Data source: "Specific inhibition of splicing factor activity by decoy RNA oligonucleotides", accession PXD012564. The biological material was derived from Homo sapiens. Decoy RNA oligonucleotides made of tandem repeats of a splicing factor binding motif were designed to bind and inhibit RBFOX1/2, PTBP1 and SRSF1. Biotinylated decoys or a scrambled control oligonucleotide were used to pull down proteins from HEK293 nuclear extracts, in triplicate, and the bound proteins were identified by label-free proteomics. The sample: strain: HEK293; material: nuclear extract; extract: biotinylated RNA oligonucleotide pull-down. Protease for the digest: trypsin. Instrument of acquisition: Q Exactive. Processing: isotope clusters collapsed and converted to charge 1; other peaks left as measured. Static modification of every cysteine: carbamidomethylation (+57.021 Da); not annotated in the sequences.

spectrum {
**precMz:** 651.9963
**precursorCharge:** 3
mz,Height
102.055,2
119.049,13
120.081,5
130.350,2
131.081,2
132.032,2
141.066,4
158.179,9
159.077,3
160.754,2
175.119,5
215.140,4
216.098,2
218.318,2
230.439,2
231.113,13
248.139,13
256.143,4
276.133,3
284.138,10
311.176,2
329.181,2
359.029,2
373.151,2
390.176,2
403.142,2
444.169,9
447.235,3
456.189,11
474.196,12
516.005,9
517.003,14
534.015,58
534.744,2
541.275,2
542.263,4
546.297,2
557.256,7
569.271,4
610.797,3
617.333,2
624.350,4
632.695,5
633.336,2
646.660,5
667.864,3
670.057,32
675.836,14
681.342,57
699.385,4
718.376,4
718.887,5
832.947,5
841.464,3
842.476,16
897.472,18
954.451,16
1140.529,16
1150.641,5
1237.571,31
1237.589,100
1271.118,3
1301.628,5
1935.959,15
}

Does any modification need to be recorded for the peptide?
No modifications to list.

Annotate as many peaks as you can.
y1: 175.119
y4: 447.235
y6: 681.342
y8: 954.451
y9: 1140.529
y10: 1237.589
y11 2+: 675.836
b2: 276.133
b3: 390.176
y5-NH3 2+: 284.138
b3-NH3: 373.151
b4-NH3: 474.196
b6-H2O: 699.385
a2: 248.139
TG-CO internal: 131.081
TG-H2O internal: 141.066
TG internal: 159.077
TL internal: 215.140
NT internal: 216.098
NTL internal: 329.181
PWC internal: 444.169
IPWC internal: 557.256
imm F: 120.081

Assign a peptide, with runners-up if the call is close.
- QFNTLIPWCLPHTGNR	99%

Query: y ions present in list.
y1, y4, y6, y8, y9, y10 and y11.

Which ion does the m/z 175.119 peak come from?
The annotation at m/z 175.119 is y1, which stands for the last residue (R), charge 1+.